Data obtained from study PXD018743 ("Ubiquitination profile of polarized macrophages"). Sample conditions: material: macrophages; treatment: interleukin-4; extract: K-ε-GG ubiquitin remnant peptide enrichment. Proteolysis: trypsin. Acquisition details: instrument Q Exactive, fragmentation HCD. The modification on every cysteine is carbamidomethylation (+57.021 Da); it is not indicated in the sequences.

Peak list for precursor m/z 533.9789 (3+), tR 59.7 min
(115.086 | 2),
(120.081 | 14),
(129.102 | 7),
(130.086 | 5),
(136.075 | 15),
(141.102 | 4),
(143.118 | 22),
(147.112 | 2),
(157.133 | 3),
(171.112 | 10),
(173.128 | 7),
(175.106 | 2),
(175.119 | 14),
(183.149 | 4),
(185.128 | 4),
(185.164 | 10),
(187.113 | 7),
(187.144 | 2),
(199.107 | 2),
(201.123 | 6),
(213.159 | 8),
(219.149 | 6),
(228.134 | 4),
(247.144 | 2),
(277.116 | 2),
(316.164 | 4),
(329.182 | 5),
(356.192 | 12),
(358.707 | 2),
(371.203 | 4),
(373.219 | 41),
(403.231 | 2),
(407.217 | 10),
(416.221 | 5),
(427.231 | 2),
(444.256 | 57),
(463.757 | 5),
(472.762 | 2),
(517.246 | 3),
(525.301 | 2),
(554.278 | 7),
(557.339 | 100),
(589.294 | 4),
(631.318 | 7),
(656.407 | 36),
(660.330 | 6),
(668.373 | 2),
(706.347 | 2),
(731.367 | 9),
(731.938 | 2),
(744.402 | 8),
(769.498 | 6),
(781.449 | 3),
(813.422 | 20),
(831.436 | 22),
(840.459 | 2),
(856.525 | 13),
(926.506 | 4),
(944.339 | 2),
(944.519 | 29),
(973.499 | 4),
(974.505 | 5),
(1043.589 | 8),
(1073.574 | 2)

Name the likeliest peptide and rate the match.
K(gg)QYPISLVLAPTR, confident

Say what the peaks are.
y1 (175.119) | y3 (373.219) | y3 2+ (187.113) | y4 (444.256) | y5 (557.339) | y6 (656.407) | y7 (769.498) | y8 (856.525) | b2 (371.203) | b4 (631.318) | b4 2+ (316.164) | b5 (744.402) | b6 (831.436) | b6 2+ (416.221) | b7 (944.519) | b7 2+ (472.762) | b8 (1043.589) | y3-NH3 (356.192) | y4-NH3 (427.231) | b3-NH3 (517.246) | b6-H2O (813.422) | b6-H2O 2+ (407.217) | b7-H2O (926.506) | b7-H2O 2+ (463.757) | internal-LA-CO (157.133) | internal-PT-CO (171.112) | internal-IS-CO (173.128) | internal-LA (185.128) | internal-LV-CO (185.164) | internal-PT (199.107) | internal-IS (201.123) | internal-LV (213.159) | Imm-Y (136.075)

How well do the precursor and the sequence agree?
Calculated m/z: 533.9788; error: +0.3 ppm.

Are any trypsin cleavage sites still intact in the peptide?
There are none.

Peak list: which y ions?
y1, y3, y4, y5, y6, y7 and y8.

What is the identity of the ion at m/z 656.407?
Identity of m/z 656.407: y6 - the last 6 residues (VLAPTR), charge 1+.